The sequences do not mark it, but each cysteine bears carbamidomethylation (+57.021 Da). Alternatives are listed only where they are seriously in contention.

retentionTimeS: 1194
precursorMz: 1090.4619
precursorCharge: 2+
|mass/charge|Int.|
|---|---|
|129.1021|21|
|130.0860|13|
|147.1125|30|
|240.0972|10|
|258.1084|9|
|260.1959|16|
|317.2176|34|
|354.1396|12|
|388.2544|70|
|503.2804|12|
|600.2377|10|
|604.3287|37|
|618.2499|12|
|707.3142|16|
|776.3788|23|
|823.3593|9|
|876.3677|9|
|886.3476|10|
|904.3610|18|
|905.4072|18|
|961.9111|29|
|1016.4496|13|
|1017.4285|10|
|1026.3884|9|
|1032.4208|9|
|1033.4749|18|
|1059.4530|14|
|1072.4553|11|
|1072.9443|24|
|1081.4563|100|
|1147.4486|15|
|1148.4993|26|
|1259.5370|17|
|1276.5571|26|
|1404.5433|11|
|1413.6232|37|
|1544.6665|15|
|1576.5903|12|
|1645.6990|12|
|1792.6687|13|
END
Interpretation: unknown
Neutral mass: 2178.909 Da

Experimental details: Organism of origin: Homo sapiens. The sample: material: recombinant tau 0N4R protein; genotype: wild type tau; treatment: PKA then SAPK4 phosphorylation. Proteolysis was carried out with trypsin. Source instrument: Q Exactive.